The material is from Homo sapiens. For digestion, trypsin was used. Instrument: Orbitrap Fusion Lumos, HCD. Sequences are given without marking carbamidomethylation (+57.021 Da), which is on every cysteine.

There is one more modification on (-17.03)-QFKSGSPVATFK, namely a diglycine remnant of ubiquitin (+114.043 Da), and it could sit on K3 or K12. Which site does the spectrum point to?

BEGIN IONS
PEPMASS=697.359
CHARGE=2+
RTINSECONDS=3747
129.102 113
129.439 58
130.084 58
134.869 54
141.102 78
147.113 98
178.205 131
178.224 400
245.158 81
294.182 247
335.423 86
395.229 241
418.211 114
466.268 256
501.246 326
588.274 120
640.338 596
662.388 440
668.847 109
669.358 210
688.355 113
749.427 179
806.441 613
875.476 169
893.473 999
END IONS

y6 at 662.388, y8 at 806.441 and y9 at 893.473 will fit K3 but will not fit K12. Position of the modification: K3. Written out: (-17.03)-QFK(+114.04)SGSPVATFK.

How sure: 99%
Fragment annotation: 893.473 y9, 806.441 y8, 662.388 y6, 501.246 b3, 466.268 y4, 294.182 y2, 395.229 y3, 749.427 y7, 588.274 b4, 129.102 y1-H2O, 688.355 precursor-H2O^2+, 147.113 y1, 130.084 y1-NH3